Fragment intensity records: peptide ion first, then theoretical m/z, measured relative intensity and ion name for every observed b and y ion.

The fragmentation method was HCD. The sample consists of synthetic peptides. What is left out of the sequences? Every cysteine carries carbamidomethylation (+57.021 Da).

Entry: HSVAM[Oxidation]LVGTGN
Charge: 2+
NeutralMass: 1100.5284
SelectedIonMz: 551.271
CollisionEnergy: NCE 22
mz: [133.061, 190.082, 225.098, 291.130, 324.167, 328.165, 348.151, 377.699, 395.204, 406.210, 447.220, 456.734, 485.245, 560.304, 655.323, 707.339, 754.392, 811.413, 912.461, 969.482]
intensity: [42, 66, 2, 22, 3, 5, 100, 21, 6, 11, 20, 17, 4, 8, 23, 2, 89, 17, 25, 17]
ion: ["y1", "y2", "b2", "y3", "b3", "b6++", "y4", "b7++", "b4", "b8++", "y5", "b9++", "b10++", "y6", "b6", "y7", "b7", "b8", "b9", "b10"]

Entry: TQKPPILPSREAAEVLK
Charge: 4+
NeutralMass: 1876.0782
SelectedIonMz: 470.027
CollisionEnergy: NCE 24
mz: [147.113, 230.114, 276.661, 333.203, 367.208, 389.745, 404.903, 501.783, 507.300, 549.998, 550.309, 592.684, 606.851, 663.393, 665.398, 711.919, 760.446, 778.482]
intensity: [1, 4, 3, 7, 10, 8, 3, 1, 3, 12, 100, 2, 20, 2, 10, 2, 4, 2]
ion: ["y1", "b2", "b5++", "b6++", "y10+++", "b7++", "y11+++", "y9++", "y14+++", "y15+++", "y10++", "y16+++", "y11++", "y12++", "b6", "y13++", "y14++", "b7"]

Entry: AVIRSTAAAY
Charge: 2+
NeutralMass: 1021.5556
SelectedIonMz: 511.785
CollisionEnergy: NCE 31
mz: [171.113, 182.081, 253.118, 324.155, 350.211, 385.730, 421.248, 440.298, 628.378, 699.415, 739.373, 770.452, 841.489, 852.457]
intensity: [4, 100, 31, 1, 3, 4, 2, 3, 3, 19, 2, 55, 50, 6]
ion: ["b2", "y1", "y2", "y3", "b7++", "b8++", "b9++", "b4", "b6", "b7", "y7", "b8", "b9", "y8"]

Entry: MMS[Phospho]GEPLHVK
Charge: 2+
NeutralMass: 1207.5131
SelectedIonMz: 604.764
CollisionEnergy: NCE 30
mz: [147.113, 246.181, 263.088, 297.192, 383.240, 430.087, 473.723, 482.177, 496.324, 539.244, 593.377, 616.151, 722.420, 779.441, 946.439, 963.346, 1077.480]
intensity: [17, 14, 29, 3, 17, 10, 7, 6, 3, 19, 100, 11, 5, 28, 37, 5, 6]
ion: ["y1", "y2", "b2", "y5++", "y3", "b3", "y8++", "b8++", "y4", "y9++", "y5", "b5", "y6", "y7", "y8", "b8", "y9"]

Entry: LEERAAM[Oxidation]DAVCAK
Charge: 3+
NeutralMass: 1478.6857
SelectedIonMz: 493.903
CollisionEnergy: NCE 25
mz: [147.113, 218.150, 243.134, 335.680, 378.181, 405.678, 409.197, 441.196, 466.711, 477.249, 502.229, 528.278, 548.286, 554.766, 599.315, 619.287, 663.313, 670.352, 683.808, 810.348, 817.387, 932.414, 1003.451]
intensity: [3, 3, 19, 3, 7, 4, 6, 1, 9, 16, 4, 1, 7, 7, 2, 100, 16, 7, 85, 3, 2, 2, 1]
ion: ["y1", "y2", "b2", "b6++", "y3", "y7++", "b7++", "y8++", "b8++", "y4", "b9++", "b4", "y5", "y10++", "b5", "y11++", "y6", "b6", "y12++", "y7", "b7", "b8", "b9"]